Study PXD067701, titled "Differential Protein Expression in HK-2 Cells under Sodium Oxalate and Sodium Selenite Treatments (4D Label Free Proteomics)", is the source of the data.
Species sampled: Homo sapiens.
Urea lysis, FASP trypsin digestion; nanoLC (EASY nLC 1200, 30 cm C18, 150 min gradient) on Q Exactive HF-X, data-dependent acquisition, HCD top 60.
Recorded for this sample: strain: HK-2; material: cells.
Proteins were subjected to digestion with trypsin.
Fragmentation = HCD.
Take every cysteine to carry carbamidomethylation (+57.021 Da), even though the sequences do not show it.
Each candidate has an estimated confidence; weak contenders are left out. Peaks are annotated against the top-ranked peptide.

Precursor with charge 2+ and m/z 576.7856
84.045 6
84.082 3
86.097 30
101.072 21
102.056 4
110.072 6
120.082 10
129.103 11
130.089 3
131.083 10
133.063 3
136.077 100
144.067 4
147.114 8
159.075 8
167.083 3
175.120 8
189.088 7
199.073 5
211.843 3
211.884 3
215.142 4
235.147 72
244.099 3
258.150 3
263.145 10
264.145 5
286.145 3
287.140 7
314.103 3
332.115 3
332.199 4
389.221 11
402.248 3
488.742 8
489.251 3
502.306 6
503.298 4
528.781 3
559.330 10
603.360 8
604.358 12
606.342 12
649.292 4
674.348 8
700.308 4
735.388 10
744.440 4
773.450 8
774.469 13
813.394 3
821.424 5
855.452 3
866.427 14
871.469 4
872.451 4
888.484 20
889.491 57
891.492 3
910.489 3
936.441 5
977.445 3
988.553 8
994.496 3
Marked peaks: 175.120 [y1 +R] | 402.248 [y3 +LN] | 606.342 [y5 +GF] | 735.388 [y6 +E] | 866.427 [y7 +M] | 994.496 [y8 +Q] | 159.075 [b2 +SA] | 287.140 [b3 +Q] | 977.445 [y8-NH3] | 488.742 [y8-H2O^2] | 131.083 [a2] | 84.045 [E-H2O immonium] | 86.097 [L/I immonium] | 101.072 [Q immonium] | 102.056 [E immonium] | 120.082 [F immonium]
Likeliest peptide: SAQMEGFLNR (prob. 99%)
PTMs: none
Formula: C48H77N15O16S
Bonds covered: 6 of 9
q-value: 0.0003
Precursor neutral mass: 1151.557 Da
Specificity: one end was not made by the enzyme
Stretches of unproven order: S1-A2, G6-F7, L8-N9